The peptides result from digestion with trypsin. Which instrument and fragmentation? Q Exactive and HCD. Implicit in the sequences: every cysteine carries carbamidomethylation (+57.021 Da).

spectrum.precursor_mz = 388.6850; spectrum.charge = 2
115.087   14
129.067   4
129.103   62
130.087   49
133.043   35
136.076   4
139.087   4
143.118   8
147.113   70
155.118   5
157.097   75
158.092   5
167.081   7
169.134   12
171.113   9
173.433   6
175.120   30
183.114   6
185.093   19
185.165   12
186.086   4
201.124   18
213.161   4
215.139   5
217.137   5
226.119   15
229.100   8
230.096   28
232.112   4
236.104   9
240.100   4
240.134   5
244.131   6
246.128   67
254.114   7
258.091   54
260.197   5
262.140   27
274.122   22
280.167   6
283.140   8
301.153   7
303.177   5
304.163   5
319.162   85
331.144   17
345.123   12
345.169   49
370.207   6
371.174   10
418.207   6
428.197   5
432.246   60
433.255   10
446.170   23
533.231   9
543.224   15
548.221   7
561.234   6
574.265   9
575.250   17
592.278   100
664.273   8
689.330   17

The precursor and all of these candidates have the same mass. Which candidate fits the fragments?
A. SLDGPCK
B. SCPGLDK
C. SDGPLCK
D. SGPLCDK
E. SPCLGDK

Selected: E, SPCLGDK. Count the b and y ions that match: 4 for A, 6 for B, 3 for C, 4 for D and 9 for E.

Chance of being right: 99%
Assignments:
129.10: y(1)-H2O+
130.09: y(1)-NH3+
133.04: imm(C(cam))
143.12: int. LG-CO
147.11: y(1)+
157.10: a(2)+
167.08: b(2)-H2O+
171.11: int. LG
185.09: b(2)+
230.10: int. PC-CO
244.13: y(2)-H2O+
246.13: int. CL-CO
258.09: int. PC
262.14: y(2)+
274.12: int. CL
301.15: y(3)-H2O+
319.16: y(3)+
331.14: int. CLG
345.12: b(3)+
345.17: y(6)++
371.17: int. PCL
428.20: int. PCLG
432.25: y(4)+
446.17: int. CLGD
543.22: int. PCLGD
574.27: y(5)-H2O+
575.25: y(5)-NH3+
592.28: y(5)+
689.33: y(6)+